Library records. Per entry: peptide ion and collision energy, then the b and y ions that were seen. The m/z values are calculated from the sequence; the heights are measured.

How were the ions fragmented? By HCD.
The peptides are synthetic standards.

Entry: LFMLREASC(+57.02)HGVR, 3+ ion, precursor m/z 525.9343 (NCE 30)
175.119 [7][y1] 234.638 [3][y4^2] 261.160 [12][b2]
274.187 [1][y2] 314.653 [2][y5^2] 331.209 [8][y3]
358.169 [2][y6^2] 392.200 [1][b3] 393.687 [2][y7^2]
468.268 [6][y4] 505.284 [5][b4] 536.259 [4][y9^2]
592.801 [15][y10^2] 623.297 [1][b10^2] 628.298 [4][y5]
658.322 [100][y11^2] 715.330 [3][y6] 731.856 [64][y12^2]
786.368 [1][y7] 790.428 [2][b6] 861.465 [1][b7]
915.410 [1][y8] 948.497 [2][b8] 1108.528 [2][b9]

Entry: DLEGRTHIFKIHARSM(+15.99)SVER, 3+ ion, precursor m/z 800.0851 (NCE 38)
175.119 [100][y1] 229.118 [16][b2] 304.162 [5][y2]
358.161 [4][b3] 403.230 [13][y3] 405.199 [11][b7^2]
461.741 [7][b8^2] 490.262 [14][y4] 535.275 [6][b9^2]
571.283 [14][b5] 599.322 [8][b10^2] 655.864 [9][b11^2]
672.331 [6][b6] 724.394 [10][b12^2] 759.912 [7][b13^2]
795.433 [8][y13^2] 809.390 [21][b7] 837.963 [6][b14^2]
922.474 [14][b8] 1069.542 [8][b9] 1197.637 [7][b10]

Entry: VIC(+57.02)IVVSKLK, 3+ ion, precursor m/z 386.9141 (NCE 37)
147.113 [39][y1] 213.160 [56][b2] 238.166 [1][y4^2]
260.197 [66][y2] 287.700 [2][y5^2] 373.190 [100][b3]
388.292 [29][y3] 473.791 [1][y8^2] 475.324 [81][y4]
486.274 [6][b4] 574.392 [59][y5] 673.461 [56][y6]
786.545 [11][y7] 946.575 [5][y8]

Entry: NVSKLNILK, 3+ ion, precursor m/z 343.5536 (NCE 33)
147.113 [93][y1] 187.144 [2][y3^2] 214.119 [5][b2]
260.197 [100][y2] 364.755 [9][y6^2] 373.281 [30][y3]
408.271 [26][y7^2] 487.324 [22][y4] 600.408 [66][y5]
728.503 [4][y6] 815.535 [4][y7]

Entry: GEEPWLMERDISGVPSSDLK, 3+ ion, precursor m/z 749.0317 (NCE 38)
147.113 [41][y1] 187.071 [67][b2] 260.197 [62][y2]
316.114 [6][b3] 323.674 [7][y6^2] 375.224 [8][y3]
413.167 [4][b4] 462.256 [14][y4] 549.288 [13][y5]
637.341 [4][y12^2] 646.341 [100][y6] 701.862 [6][y13^2]
767.383 [14][y14^2] 802.430 [8][y8] 823.925 [20][y15^2]
889.463 [16][y9] 916.964 [6][y16^2] 965.491 [11][y17^2]
1243.541 [5][b10]

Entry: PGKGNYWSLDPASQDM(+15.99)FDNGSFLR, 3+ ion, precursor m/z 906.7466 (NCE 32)
155.081 [16][b2] 175.119 [81][y1] 283.176 [26][b3]
288.203 [20][y2] 435.271 [22][y3] 454.241 [25][b5]
579.325 [49][y5] 617.304 [28][b6] 693.368 [99][y6]
803.383 [31][b7] 808.395 [100][y7] 890.416 [39][b8]
955.463 [78][y8] 1003.500 [28][b9] 1102.499 [52][y9]
1118.526 [63][b10] 1218.532 [38][y21^2]

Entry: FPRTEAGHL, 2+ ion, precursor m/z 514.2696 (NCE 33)
132.102 [2][y1] 269.161 [16][y2] 326.182 [3][y3]
397.219 [2][y4] 401.230 [2][b3] 440.735 [8][y8^2]
448.722 [26][b8^2] 627.310 [2][y6] 631.320 [9][b5]
702.357 [8][b6] 759.378 [100][b7] 880.464 [5][y8]
896.437 [7][b8]

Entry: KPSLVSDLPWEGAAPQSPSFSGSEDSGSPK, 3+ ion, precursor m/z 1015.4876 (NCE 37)
147.113 [9][y1] 157.097 [16][b3^2] 226.155 [31][b2]
244.166 [60][y2] 313.187 [5][b3] 331.198 [13][y3]
388.219 [11][y4] 420.745 [2][b8^2] 426.271 [8][b4]
469.271 [13][b9^2] 475.251 [50][y5] 525.340 [20][b5]
562.311 [3][b10^2] 590.278 [22][y6] 612.372 [5][b6]
626.832 [5][b11^2] 641.283 [12][y13^2] 655.343 [14][b12^2]
684.799 [6][y14^2] 690.862 [2][b13^2] 719.321 [11][y7]
727.398 [35][b7] 797.355 [13][y16^2] 806.353 [13][y8]
840.483 [100][b8] 863.374 [35][y9] 937.535 [8][b9]
950.406 [47][y10] 1097.475 [22][y11] 1123.615 [15][b10]
1184.507 [21][y12] 1252.657 [7][b11] 1281.559 [71][y13]
1309.679 [4][b12] 1368.591 [37][y14] 1380.716 [8][b13]
1451.753 [24][b14] 1593.703 [28][y16] 1664.740 [2][y17]

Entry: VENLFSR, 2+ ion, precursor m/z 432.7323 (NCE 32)
175.119 [9][y1] 229.118 [26][b2] 262.151 [13][y2]
343.161 [7][b3] 409.219 [29][y3] 522.303 [19][y4]
636.346 [100][y5] 765.389 [48][y6]

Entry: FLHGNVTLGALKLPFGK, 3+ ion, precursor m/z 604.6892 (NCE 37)
147.113 [9][y1] 204.134 [33][y2] 261.160 [3][b2]
285.145 [1][b5^2] 334.679 [1][b6^2] 345.221 [3][y6^2]
351.203 [16][y3] 385.203 [4][b7^2] 398.219 [21][b3]
401.763 [3][y7^2] 437.281 [2][y8^2] 441.745 [1][b8^2]
448.255 [100][y4] 455.240 [4][b4] 465.792 [7][y9^2]
470.256 [2][b9^2] 561.340 [32][y5] 569.283 [15][b5]
572.858 [2][y11^2] 668.352 [18][b6] 682.906 [1][b13^2]
689.434 [18][y6] 707.924 [1][y14^2] 731.432 [1][b14^2]
769.399 [7][b7] 776.454 [3][y15^2] 802.519 [8][y7]
873.556 [4][y8] 882.483 [2][b8] 930.577 [15][y9]
939.505 [6][b9] 1010.542 [6][b10] 1043.661 [4][y10]
1123.626 [2][b11] 1144.709 [2][y11] 1414.842 [1][y14]

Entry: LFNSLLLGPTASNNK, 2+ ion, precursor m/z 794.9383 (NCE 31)
147.113 [2][y1] 261.156 [21][y2] 261.160 [21][b2]
375.199 [19][y3] 375.203 [19][b3] 462.231 [30][y4]
462.235 [30][b4] 533.268 [11][y5] 575.319 [11][b5]
634.315 [4][y6] 688.403 [6][b6] 731.368 [33][y7]
788.390 [100][y8] 801.487 [1][b7] 901.474 [51][y9]
1014.558 [38][y10] 1127.642 [8][y11] 1127.646 [8][b11]
1214.674 [7][y12] 1214.678 [7][b12] 1328.717 [6][y13]
1328.721 [6][b13]

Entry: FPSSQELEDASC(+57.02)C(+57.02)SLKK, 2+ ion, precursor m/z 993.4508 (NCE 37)
147.113 [48][y1] 245.128 [100][b2] 275.208 [78][y2]
332.160 [38][b3] 635.354 [34][y5] 882.417 [59][y7]
953.454 [76][y8] 1068.481 [78][y9] 1191.516 [39][b11]
1197.524 [53][y10] 1310.608 [58][y11] 1439.651 [42][y12]

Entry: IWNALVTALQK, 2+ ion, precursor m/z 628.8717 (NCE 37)
147.113 [19][y1] 275.171 [46][y2] 300.171 [100][b2]
388.255 [52][y3] 414.214 [42][b3] 459.293 [49][y4]
485.251 [21][b4] 560.340 [88][y5] 598.335 [2][b5]
659.409 [67][y6] 697.403 [2][b6] 772.493 [39][y7]
843.530 [36][y8] 869.488 [1][b8] 957.573 [59][y9]
1143.652 [7][y10]

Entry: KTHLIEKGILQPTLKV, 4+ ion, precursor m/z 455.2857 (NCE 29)
118.086 [12][y1] 184.108 [1][b3^2] 230.150 [2][b2]
240.650 [1][b4^2] 246.181 [21][y2] 279.186 [44][y5^2]
297.192 [4][b5^2] 340.878 [1][b9^3] 359.265 [12][y3]
361.713 [2][b6^2] 367.209 [11][b3] 378.573 [19][b10^3]
421.259 [13][b11^3] 425.761 [2][b7^2] 454.272 [4][b8^2]
460.313 [13][y4] 480.293 [10][b4] 487.293 [2][b13^3]
510.814 [19][b9^2] 524.987 [1][b14^3] 557.366 [100][y5]
564.014 [2][y15^3] 567.356 [35][b10^2] 567.686 [2][b15^3]
593.377 [7][b5] 613.379 [4][y11^2] 631.385 [9][b11^2]
669.921 [2][y12^2] 685.424 [1][y6] 722.420 [7][b6]
730.435 [1][b13^2] 798.508 [1][y7] 850.515 [1][b7]
907.536 [1][b8] 1020.620 [1][b9]